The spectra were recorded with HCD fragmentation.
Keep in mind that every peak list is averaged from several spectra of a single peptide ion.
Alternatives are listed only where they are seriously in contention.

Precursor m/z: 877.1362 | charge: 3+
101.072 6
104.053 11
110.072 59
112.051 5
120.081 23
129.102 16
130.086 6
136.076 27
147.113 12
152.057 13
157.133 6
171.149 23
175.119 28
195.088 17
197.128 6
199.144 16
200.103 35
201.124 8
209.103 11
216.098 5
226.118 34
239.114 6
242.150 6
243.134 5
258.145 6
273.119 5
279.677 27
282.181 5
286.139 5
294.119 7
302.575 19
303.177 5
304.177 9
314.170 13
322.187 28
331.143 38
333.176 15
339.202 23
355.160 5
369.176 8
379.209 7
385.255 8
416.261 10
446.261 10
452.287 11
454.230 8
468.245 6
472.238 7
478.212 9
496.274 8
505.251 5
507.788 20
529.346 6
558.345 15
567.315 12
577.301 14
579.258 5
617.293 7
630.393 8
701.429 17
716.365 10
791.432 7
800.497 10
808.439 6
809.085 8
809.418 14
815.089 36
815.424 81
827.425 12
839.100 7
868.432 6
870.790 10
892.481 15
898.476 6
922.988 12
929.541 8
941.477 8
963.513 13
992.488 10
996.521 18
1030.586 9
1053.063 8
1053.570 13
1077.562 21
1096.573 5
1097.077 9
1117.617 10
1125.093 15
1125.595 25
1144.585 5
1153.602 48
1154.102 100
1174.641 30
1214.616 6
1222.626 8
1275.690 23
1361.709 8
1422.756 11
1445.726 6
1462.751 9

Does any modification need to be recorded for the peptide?
No, none to report.

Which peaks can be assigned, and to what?
147.113 -> y1 | 333.176 -> y3 | 446.261 -> y4 | 577.301 -> y5 | 791.432 -> y7 | 892.481 -> y8 | 963.513 -> y9 | 1077.562 -> y10 | 1361.709 -> y13 | 1462.751 -> y14 | 199.144 -> b2 | 314.170 -> b3 | 472.238 -> b5 | 716.365 -> b7 | 941.477 -> b9 | 129.102 -> y1-H2O | 130.086 -> y1-NH3 | 258.145 -> y2-H2O | 1445.726 -> y14-NH3 | 454.230 -> b5-H2O | 567.315 -> b6-H2O | 171.149 -> a2 | 101.072 -> imm. Q | 104.053 -> imm. M

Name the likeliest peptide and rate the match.
VVDASIMPQIITGNLNATTIMIGEK (very high)